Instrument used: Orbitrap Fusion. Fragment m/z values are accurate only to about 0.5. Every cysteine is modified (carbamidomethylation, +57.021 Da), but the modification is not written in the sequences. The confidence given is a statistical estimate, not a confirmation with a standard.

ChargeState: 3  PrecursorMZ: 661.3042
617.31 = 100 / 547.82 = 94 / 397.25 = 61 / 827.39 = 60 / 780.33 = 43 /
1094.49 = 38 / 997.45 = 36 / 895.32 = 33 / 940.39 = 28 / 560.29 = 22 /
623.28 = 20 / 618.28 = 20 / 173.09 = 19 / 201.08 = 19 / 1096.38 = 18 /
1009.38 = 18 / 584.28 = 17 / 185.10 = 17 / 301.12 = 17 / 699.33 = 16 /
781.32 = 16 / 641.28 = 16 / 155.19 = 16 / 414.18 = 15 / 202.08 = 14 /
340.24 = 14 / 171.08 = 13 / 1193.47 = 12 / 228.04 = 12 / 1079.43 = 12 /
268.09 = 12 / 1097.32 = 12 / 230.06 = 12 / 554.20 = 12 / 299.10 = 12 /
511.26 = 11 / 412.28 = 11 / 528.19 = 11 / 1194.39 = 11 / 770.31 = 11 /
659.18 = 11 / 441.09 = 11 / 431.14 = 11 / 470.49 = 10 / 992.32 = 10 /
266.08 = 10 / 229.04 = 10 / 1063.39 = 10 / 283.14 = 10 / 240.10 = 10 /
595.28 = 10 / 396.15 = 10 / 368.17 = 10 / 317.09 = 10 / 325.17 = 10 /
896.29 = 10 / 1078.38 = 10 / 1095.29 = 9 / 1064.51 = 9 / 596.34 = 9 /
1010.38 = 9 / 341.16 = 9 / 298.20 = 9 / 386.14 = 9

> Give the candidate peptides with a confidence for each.
IGGDAGTSLNSNDYGYGGQK[+8.0142]
Match probability: 99%

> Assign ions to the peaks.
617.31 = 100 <y6> / 547.82 = 94 <?> / 397.25 = 61 <y4> / 827.39 = 60 <?> / 780.33 = 43 <y7> /
1094.49 = 38 <?> / 997.45 = 36 <?> / 895.32 = 33 <y8> / 940.39 = 28 <?> / 560.29 = 22 <y5> /
623.28 = 20 <?> / 618.28 = 20 <y6 isotope> / 173.09 = 19 <?> / 201.08 = 19 <?> / 1096.38 = 18 <y10> /
1009.38 = 18 <y9> / 584.28 = 17 <?> / 185.10 = 17 <?> / 301.12 = 17 <?> / 699.33 = 16 <?> /
781.32 = 16 <y7 isotope> / 641.28 = 16 <b8-H2O> / 155.19 = 16 <y1> / 414.18 = 15 <b5> / 202.08 = 14 <?> /
340.24 = 14 <y3> / 171.08 = 13 <b2> / 1193.47 = 12 <y11-NH3> / 228.04 = 12 <b3> / 1079.43 = 12 <y10-NH3> /
268.09 = 12 <?> / 1097.32 = 12 <y10 isotope> / 230.06 = 12 <?> / 554.20 = 12 <b7-H2O> / 299.10 = 12 <?> /
511.26 = 11 <?> / 412.28 = 11 <?> / 528.19 = 11 <?> / 1194.39 = 11 <y11-NH3 isotope> / 770.31 = 11 <?> /
659.18 = 11 <b8> / 441.09 = 11 <?> / 431.14 = 11 <?> / 470.49 = 10 <?> / 992.32 = 10 <?> /
266.08 = 10 <?> / 229.04 = 10 <?> / 1063.39 = 10 <?> / 283.14 = 10 <y2> / 240.10 = 10 <?> /
595.28 = 10 <?> / 396.15 = 10 <b5-H2O> / 368.17 = 10 <?> / 317.09 = 10 <?> / 325.17 = 10 <b4-H2O> /
896.29 = 10 <y8 isotope> / 1078.38 = 10 <?> / 1095.29 = 9 <?> / 1064.51 = 9 <?> / 596.34 = 9 <?> /
1010.38 = 9 <y9 isotope> / 341.16 = 9 <?> / 298.20 = 9 <?> / 386.14 = 9 <a5>

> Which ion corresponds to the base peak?
It is y6 at m/z 617.31: the last 6 residues (GYGGQK), charge 1+.

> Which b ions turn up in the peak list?
b2, b3, b5 and b8.

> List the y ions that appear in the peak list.
y1, y2, y3, y4, y5, y6, y7, y8, y9 and y10.

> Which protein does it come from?
Far upstream element-binding protein 1 (FUBP1, Q96AE4), residues 45 to 64.